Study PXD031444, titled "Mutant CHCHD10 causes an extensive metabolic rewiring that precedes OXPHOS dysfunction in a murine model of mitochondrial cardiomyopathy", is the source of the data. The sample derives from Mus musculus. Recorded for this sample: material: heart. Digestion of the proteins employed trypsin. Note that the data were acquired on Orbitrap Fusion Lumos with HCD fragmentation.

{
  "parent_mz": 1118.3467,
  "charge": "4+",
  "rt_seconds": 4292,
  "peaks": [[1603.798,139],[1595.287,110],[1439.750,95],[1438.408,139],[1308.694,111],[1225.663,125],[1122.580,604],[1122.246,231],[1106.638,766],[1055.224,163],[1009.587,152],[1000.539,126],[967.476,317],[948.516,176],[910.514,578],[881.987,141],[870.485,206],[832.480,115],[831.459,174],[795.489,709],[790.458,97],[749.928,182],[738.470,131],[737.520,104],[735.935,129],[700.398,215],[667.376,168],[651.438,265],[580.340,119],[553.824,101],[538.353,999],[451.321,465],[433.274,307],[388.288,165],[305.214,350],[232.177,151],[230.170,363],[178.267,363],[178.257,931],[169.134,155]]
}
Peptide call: (tmtpro)-QFSANDK(tmtpro)VYTVEK(tmtpro)ADNFEYSDPVDGSISK(tmtpro)
Confidence: very high
Elemental formula: C175[13C]28H313N39[15N]8O64
Error: +4.3 ppm
Intensity explained: 68%
Bonds covered: 19 of 28
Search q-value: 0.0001
Source protein: Phosphoglucomutase-1 (Pgm1, Q9D0F9)
Location: 458-486
Protein's organism: Mus musculus
Measured neutral mass: 4469.358 Da
Residues the ladder does not order: A4-D6, V11-D15, N16-E18, S20-D21
Assignments: 538.35 -> y2, 1106.64 -> y8, 795.49 -> y5, 1122.58 -> b21^3+i, 910.51 -> y6, 451.32 -> y1, 305.21 -> cleaved tag, 967.48 -> b6, 433.27 -> b1, 651.44 -> y3, 1122.25 -> b21^3, 700.40 -> b7^2, 870.49 -> b15^3, 749.93 -> b8^2, 831.46 -> b9^2, 667.38 -> b3, 1009.59 -> y7, 881.99 -> b10^2, 738.47 -> y4, 1000.54 -> b18^3, 580.34 -> b2, 1308.69 -> y10, 553.82 -> y8^2